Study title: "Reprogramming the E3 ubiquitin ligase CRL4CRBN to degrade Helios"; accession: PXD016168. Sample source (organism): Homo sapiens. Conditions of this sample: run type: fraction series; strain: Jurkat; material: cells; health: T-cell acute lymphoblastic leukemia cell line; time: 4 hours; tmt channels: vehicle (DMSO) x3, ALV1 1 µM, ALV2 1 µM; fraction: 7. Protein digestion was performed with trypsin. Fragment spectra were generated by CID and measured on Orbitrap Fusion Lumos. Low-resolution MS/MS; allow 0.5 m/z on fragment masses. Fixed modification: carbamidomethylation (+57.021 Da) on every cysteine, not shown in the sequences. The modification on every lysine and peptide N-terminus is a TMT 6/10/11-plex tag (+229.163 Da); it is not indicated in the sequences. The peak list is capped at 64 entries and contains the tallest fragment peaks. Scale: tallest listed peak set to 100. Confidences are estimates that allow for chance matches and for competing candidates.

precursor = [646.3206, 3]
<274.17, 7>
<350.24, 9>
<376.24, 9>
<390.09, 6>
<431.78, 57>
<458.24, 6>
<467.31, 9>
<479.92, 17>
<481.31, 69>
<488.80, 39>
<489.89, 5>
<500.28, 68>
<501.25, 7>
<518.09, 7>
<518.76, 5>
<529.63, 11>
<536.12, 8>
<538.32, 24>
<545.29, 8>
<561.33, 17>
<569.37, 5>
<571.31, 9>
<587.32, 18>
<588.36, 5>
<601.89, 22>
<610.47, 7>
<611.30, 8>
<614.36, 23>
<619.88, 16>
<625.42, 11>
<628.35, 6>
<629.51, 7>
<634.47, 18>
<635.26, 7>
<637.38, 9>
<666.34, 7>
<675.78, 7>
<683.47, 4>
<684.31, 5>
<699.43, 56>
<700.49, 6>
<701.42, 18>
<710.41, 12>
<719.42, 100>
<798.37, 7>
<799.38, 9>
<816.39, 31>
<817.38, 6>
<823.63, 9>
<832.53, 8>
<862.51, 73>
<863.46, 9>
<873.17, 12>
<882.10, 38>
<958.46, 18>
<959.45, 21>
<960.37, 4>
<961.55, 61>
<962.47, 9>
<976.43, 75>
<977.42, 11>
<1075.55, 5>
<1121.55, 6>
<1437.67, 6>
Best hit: PMLQYVCDNSPEVR, high, 99%
PTMs: only the fixed ones | Elemental formula: C80[13C]4H134N21[15N]O26S2 | Precursor error: +0.7 ppm | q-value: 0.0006 | Precursor neutral mass: 1935.940 Da | Order not fixed by the main ion series: P1-M2, P11-E12
Assignments:
- y2, 274.17
- y4, 500.28
- y5, 587.32
- y6, 701.42
- y7, 816.39
- y8, 976.43
- y8++, 488.80
- y9, 1075.55
- y9++, 538.32
- y10++, 619.88
- b2, 458.24
- b3, 571.31
- b4, 699.43
- b4++, 350.24
- b5, 862.51
- b5++, 431.78
- b6, 961.55
- b6++, 481.31
- b7, 1121.55
- b7++, 561.33
- b10, 1437.67
- b10++, 719.42
- b12++, 832.53
- b13++, 882.10
- y5-H2O, 569.37
- y7-H2O, 798.37
- y7-NH3, 799.38
- y8-H2O, 958.46
- y8-H2O++, 479.92
- b10-H2O++, 710.41
- b12-H2O++, 823.63
- b13-H2O++, 873.17
- y4 13C, 501.25
- y5 13C, 588.36
- b4 13C, 700.49
- y7 13C, 817.38
- b5 13C, 863.46
- b6 13C, 962.47
- y8 13C, 977.42